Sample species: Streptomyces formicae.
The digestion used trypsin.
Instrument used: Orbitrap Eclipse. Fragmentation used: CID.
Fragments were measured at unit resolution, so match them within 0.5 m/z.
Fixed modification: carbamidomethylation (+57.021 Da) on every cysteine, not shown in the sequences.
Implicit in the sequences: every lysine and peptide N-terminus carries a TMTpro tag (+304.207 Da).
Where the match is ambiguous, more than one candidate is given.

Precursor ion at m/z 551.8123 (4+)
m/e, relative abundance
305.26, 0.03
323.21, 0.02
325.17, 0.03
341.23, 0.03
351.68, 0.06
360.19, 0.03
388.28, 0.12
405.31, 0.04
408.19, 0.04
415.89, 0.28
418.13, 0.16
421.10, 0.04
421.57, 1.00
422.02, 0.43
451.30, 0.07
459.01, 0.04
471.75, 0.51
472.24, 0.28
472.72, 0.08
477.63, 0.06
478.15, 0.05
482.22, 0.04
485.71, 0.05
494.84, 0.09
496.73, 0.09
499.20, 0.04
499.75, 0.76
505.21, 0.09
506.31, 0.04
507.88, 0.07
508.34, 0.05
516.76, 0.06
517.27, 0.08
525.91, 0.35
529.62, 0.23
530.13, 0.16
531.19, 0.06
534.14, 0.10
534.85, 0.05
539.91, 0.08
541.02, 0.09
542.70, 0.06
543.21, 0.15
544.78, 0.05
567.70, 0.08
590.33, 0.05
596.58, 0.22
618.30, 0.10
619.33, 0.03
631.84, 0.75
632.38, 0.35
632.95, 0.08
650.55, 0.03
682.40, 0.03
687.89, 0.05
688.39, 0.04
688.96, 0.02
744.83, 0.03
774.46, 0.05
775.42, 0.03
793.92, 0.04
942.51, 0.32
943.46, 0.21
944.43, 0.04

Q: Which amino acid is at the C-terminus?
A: R (arginine).

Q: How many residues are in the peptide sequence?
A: Length: 16 residues.

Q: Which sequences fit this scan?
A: GPDQQKPAGVLSGGER
Est. probability: 0.99

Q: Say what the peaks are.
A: 415.89 [b5++], 418.13 [y4], 471.75 [y10++], 505.21 [y5], 618.30 [y6], 619.33 [y6 iso1], 631.84 [b6++], 687.89 [y11++], 774.46 [y8], 775.42 [y8 iso1], 942.51 [y10], 943.46 [y10 iso1]

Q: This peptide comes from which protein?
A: Energy-dependent translational throttle protein EttA (ettA, A0A291Q8M3), residues 433 to 448.